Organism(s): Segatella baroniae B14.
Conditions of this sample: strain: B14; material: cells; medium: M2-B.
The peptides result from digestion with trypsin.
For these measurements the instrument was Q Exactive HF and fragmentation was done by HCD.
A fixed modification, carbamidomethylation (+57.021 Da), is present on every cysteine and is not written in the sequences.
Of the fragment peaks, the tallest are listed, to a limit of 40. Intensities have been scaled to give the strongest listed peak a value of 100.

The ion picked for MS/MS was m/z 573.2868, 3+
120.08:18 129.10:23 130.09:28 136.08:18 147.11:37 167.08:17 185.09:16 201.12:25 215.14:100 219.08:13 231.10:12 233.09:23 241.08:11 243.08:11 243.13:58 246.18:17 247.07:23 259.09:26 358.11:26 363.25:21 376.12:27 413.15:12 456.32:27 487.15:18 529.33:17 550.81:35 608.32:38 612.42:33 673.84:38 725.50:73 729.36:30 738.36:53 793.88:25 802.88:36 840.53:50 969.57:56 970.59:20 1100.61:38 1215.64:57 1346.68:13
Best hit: IEEMDMEDIRPLVK
Est. probability: 0.99
Alternatives: none
Intensity explained: 84%; Bonds covered: 12 of 13; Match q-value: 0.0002; Precursor neutral mass: 1716.839 Da
What each peak is: 129.10 (y1-18), 130.09 (y1-17), 147.11 (y1), 215.14 (a2), 219.08 (int(MD-28)), 231.10 (int(EE-28)), 241.08 (int(EE-18)), 243.13 (b2), 246.18 (y2), 247.07 (int(MD)), 259.09 (int(EE)), 358.11 (int(EMD-18)), 363.25 (y6^2+), 376.12 (int(EMD)), 456.32 (y4), 550.81 (y9^2+), 608.32 (y10^2+), 612.42 (y5), 673.84 (y11^2+), 725.50 (y6), 729.36 (y12-18^2+), 738.36 (y12^2+), 793.88 (y13-18^2+), 802.88 (y13^2+), 840.53 (y7), 969.57 (y8), 1100.61 (y9), 1215.64 (y10), 1346.68 (y11)